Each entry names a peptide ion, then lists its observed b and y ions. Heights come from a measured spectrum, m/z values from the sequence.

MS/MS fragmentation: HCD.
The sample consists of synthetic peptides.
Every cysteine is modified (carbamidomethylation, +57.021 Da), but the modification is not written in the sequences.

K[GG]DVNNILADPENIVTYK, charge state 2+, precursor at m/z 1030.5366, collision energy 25
147.113	3	y_1
310.176	14	y_2
358.172	15	b_2
411.224	30	y_3
457.241	23	b_3
510.292	18	y_4
571.283	12	b_4
623.376	3	y_5
685.326	15	b_5
719.352	2	b_12^2
737.419	7	y_6
775.894	3	b_13^2
798.410	60	b_6
866.462	5	y_7
911.495	35	b_7
957.484	3	b_16^2
963.515	100	y_8
982.532	32	b_8
1078.542	50	y_9
1097.559	50	b_9
1149.579	60	y_10
1262.663	82	y_11
1323.654	4	b_11
1375.747	17	y_12
1489.790	9	y_13
1550.781	5	b_13
1603.833	11	y_14
1649.849	6	b_14
1702.901	5	y_15
1750.897	3	b_15

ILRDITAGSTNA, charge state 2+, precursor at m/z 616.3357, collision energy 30
204.098	84	y_2
227.175	8	b_2
305.146	23	y_3
356.721	2	b_6^2
383.277	11	b_3
392.178	6	y_4
392.240	5	b_7^2
420.751	17	b_8^2
449.199	7	y_5
464.267	12	b_9^2
498.303	16	b_4
514.790	4	b_10^2
520.236	5	y_6
571.812	8	b_11^2
611.388	48	b_5
621.284	7	y_7
712.435	56	b_6
783.472	97	b_7
840.494	100	b_8
927.526	74	b_9
1005.496	10	y_10
1028.573	75	b_10
1118.580	3	y_11
1142.616	3	b_11

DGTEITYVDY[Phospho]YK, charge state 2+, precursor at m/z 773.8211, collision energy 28
147.113	7	y_1
173.056	3	b_2
274.103	12	b_3
310.176	6	y_2
403.146	25	b_4
516.230	6	b_5
553.206	10	y_3
617.278	3	b_6
668.233	27	y_4
767.301	32	y_5
780.341	1	b_7
930.365	42	y_6
1031.412	100	y_7
1144.496	31	y_8
1273.539	7	y_9
1374.587	2	y_10

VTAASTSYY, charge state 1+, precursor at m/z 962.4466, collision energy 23
343.198	37	b_4
345.145	14	y_2
430.230	34	b_5
531.277	35	b_6
533.224	28	y_4
618.309	52	b_7
620.256	31	y_5
691.293	21	y_6
762.330	30	y_7
781.373	100	b_8

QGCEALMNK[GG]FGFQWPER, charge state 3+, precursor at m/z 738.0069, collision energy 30
175.119	13	y_1
186.087	9	b_2
304.162	3	y_2
346.118	5	b_3
358.180	2	y_5^2
401.214	73	y_3
431.714	1	y_6^2
475.161	3	b_4
533.759	3	y_8^2
546.198	6	b_5
587.294	52	y_4
654.828	12	y_9^2
659.282	5	b_6
711.849	11	y_10^2
715.352	31	y_5
777.370	11	y_11^2
790.322	3	b_7
833.912	6	y_12^2
862.421	23	y_6
869.430	4	y_13^2
904.365	5	b_8
919.442	100	y_7
1066.510	61	y_8
1308.648	6	y_9
1422.691	5	y_10
1553.732	2	y_11

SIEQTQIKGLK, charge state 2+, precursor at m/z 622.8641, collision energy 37
147.113	72	y_1
201.123	97	b_2
260.197	12	y_2
317.218	53	y_3
330.166	22	b_3
394.255	10	y_7^2
445.313	68	y_4
458.285	39	y_8^2
522.806	7	y_9^2
558.397	37	y_5
559.272	6	b_5
686.456	19	y_6
787.504	64	y_7
915.562	100	y_8
1044.605	71	y_9
1157.689	3	y_10

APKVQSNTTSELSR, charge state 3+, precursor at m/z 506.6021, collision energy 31
169.097	8	b_2
175.119	6	y_1
262.151	12	y_2
296.158	2	y_5^2
297.192	4	b_3
346.682	2	y_6^2
363.201	3	b_7^2
375.235	27	y_3
396.261	5	b_4
397.206	3	y_7^2
413.725	4	b_8^2
504.278	28	y_4
524.319	7	b_5
591.310	100	y_5
611.351	5	b_6
675.355	7	y_12^2
692.357	45	y_6
723.881	3	y_13^2
725.394	10	b_7
793.405	15	y_7
826.442	4	b_8
907.448	3	y_8
994.480	1	y_9

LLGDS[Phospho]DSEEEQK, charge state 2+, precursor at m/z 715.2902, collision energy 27
147.113	13	y_1
227.175	52	b_2
275.171	10	y_2
284.197	12	b_3
399.224	6	b_4
404.214	11	y_3
533.257	14	y_4
602.206	14	y_10^2
658.748	48	y_11^2
662.299	8	y_5
749.331	16	y_6
864.358	9	y_7
1026.366	3	b_9
1031.356	12	y_8
1146.383	7	y_9
1155.409	5	b_10
1203.405	100	y_10
1283.468	3	b_11
1316.489	8	y_11

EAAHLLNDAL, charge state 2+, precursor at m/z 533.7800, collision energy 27
132.102	65	y_1
201.087	4	b_2
203.139	25	y_2
318.166	2	y_3
375.201	8	b_7^2
409.183	12	b_4
432.209	2	y_4
432.714	31	b_8^2
468.233	6	b_9^2
522.267	22	b_5
635.351	27	b_6
749.394	13	b_7
864.421	100	b_8
866.473	3	y_8
935.458	65	b_9

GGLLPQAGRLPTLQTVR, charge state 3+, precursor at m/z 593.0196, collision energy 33
175.119	3	y_1
228.134	17	b_3
341.218	1	b_4
570.846	3	y_10^2
606.365	10	y_11^2
670.394	12	y_12^2
718.920	100	y_13^2
775.462	5	y_14^2
814.478	3	y_7
927.562	1	y_8